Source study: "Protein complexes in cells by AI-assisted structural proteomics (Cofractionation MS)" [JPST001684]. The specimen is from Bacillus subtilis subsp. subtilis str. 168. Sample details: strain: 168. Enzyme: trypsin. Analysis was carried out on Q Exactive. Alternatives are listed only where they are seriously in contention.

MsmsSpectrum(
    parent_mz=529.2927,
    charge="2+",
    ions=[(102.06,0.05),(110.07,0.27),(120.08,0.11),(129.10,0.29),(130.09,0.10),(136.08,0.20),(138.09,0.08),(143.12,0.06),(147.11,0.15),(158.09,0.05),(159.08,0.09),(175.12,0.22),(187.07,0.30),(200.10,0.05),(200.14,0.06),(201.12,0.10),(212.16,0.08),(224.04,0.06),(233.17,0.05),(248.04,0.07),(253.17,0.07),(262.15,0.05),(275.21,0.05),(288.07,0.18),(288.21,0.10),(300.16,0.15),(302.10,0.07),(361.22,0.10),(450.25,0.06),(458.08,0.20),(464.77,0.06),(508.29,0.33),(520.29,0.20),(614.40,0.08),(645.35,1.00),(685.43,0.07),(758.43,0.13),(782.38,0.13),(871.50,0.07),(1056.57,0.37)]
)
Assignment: EGLIHFVSR
Certainty: 0.99
Next best: n/a
Modifications: none; Molecular formula: C48H76N14O13; Theoretical neutral mass: 1056.5716 Da; Matched intensity: 52%; Bond coverage: 8 of 8; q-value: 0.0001; Species: Bacillus subtilis; Precursor neutral mass: 1056.571 Da; Residues the ladder does not order: none
Ion assignments: 102.06 is a1, 110.07 is imm H, 120.08 is imm F, 158.09 is y1-NH3, 159.08 is a2, 175.12 is y1, 187.07 is b2, 262.15 is y2, 300.16 is b3, 361.22 is y3, 464.77 is y8(2+), 508.29 is y4, 520.29 is p-H2O(2+), 645.35 is y5, 758.43 is y6